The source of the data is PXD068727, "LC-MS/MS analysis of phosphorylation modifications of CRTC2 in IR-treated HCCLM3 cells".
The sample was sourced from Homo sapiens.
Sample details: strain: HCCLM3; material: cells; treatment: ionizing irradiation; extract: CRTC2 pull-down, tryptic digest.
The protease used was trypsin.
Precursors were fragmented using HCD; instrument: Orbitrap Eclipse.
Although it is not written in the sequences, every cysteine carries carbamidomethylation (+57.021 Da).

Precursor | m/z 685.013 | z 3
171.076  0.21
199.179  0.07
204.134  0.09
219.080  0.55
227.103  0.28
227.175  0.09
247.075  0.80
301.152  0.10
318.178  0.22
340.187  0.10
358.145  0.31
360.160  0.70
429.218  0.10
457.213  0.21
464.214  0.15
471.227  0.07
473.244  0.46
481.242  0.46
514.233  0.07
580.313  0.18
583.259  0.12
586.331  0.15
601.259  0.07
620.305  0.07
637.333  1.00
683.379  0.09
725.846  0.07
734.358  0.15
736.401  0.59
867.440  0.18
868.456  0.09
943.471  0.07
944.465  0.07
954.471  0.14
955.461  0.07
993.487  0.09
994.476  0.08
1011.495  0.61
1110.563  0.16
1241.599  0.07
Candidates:
- DMIILPEMVGSMVGVYNGK (prob. 99%)
Mods: none; Elemental formula: C90H149N21O27S3; Matched intensity: 92%; Bonds covered: 16 of 18; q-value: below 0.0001; Protein match: Small ribosomal subunit protein uS19 (RPS15, P62841); Residues: 82-100
Matched peaks: [(204.134, "y2 +GK"), (318.178, "y3 +N"), (481.242, "y4 +Y"), (580.313, "y5 +V"), (637.333, "y6 +G"), (736.401, "y7 +V"), (867.440, "y8 +M"), (954.471, "y9 +S"), (1011.495, "y10 +G"), (1110.563, "y11 +V"), (1241.599, "y12 +M"), (734.358, "y14++ +PE"), (247.075, "b2 +DM"), (360.160, "b3 +I"), (473.244, "b4 +I"), (586.331, "b5 +L"), (683.379, "b6 +P"), (943.471, "b8 +EM"), (301.152, "y3-NH3"), (464.214, "y4-NH3"), (620.305, "y6-NH3"), (993.487, "y10-H2O"), (994.476, "y10-NH3"), (725.846, "y14-NH3++"), (219.080, "a2"), (199.179, "internal-II-CO"), (227.103, "internal-PE"), (227.175, "internal-II"), (340.187, "internal-LPE"), (358.145, "internal-PEM"), (457.213, "internal-PEMV"), (471.227, "internal-LPEM"), (514.233, "internal-PEMVG")]